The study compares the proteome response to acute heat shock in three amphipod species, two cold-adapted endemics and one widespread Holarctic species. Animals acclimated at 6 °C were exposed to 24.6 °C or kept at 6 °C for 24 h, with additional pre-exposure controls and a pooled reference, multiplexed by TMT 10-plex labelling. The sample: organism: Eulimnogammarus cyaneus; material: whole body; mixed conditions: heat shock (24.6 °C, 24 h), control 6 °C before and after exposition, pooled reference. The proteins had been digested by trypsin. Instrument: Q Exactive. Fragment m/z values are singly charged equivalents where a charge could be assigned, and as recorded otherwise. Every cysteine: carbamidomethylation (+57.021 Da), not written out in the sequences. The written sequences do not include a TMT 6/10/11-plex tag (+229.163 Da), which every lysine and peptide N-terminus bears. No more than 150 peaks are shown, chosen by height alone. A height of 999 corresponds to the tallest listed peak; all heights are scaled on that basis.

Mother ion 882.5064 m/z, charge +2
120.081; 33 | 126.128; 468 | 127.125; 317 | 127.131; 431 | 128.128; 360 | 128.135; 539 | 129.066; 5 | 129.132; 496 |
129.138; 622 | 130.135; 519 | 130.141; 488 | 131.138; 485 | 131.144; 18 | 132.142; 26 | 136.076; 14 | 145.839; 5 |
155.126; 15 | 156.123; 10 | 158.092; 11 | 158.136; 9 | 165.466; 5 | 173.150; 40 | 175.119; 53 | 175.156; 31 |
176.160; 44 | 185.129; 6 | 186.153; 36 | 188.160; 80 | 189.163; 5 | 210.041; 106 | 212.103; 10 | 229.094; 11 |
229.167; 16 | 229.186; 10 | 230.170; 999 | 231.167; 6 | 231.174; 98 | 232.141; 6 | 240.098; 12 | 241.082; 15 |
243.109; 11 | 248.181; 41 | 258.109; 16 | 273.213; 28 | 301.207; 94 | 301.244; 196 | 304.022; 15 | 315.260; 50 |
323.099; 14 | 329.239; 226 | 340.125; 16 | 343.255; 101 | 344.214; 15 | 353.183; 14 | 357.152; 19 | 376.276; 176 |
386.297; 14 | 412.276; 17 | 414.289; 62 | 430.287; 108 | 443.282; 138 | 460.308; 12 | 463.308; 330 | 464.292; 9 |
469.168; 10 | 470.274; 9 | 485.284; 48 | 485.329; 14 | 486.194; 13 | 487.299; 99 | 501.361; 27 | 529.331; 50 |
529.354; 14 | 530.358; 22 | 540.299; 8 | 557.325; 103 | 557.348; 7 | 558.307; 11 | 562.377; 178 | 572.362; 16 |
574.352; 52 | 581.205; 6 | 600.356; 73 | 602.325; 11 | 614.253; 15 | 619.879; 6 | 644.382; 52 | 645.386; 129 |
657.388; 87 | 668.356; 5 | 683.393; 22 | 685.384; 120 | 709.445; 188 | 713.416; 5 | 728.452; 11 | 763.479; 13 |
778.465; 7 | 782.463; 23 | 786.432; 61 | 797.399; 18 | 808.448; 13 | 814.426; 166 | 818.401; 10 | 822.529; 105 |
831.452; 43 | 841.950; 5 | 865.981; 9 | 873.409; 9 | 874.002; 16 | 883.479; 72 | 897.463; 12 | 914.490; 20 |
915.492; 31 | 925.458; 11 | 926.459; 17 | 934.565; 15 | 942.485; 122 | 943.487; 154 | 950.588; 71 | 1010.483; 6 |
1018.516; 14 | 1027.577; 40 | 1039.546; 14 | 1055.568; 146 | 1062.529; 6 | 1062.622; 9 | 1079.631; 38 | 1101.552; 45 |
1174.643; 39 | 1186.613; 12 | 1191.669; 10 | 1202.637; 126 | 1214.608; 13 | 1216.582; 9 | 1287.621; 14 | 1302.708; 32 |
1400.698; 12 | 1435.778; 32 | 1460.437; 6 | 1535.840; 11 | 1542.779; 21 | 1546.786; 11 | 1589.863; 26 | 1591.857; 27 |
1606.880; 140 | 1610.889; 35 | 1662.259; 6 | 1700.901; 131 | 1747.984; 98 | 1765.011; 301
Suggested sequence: VNNQEQLFVSK - 99%
Modifications: only the fixed ones
Formula: C73[13C]8H132N18[15N]2O23
Explained intensity: 73%
Measured neutral mass: 1762.998 Da
Order taken from the database: none
Fragment ions:
* 120.081 = immonium F
* 126.128 = tag reporter
* 127.125 = tag reporter
* 127.131 = tag reporter
* 128.128 = tag reporter
* 128.135 = tag reporter
* 129.132 = tag reporter
* 129.138 = tag reporter
* 130.135 = tag reporter
* 130.141 = tag reporter
* 131.138 = tag reporter
* 131.144 = tag reporter
* 132.142 = tag reporter iso1
* 230.170 = tag ion
* 231.174 = tag ion iso1
* 301.244 = a1
* 329.239 = b1
* 357.152 = internal NNQ
* 376.276 = y1
* 443.282 = b2
* 463.308 = y2
* 486.194 = internal NNQE
* 529.331 = a3
* 540.299 = b3-NH3
* 557.325 = b3
* 562.377 = y3
* 657.388 = a4
* 668.356 = b4-NH3
* 685.384 = b4
* 709.445 = y4
* 786.432 = a5
* 797.399 = b5-NH3
* 814.426 = b5
* 822.529 = y5
* 874.002 = parent-NH3++
* 914.490 = a6
* 925.458 = b6-NH3
* 942.485 = b6
* 950.588 = y6
* 1027.577 = a7
* 1055.568 = b7
* 1079.631 = y7
* 1174.643 = a8
* 1202.637 = b8
* 1435.778 = y10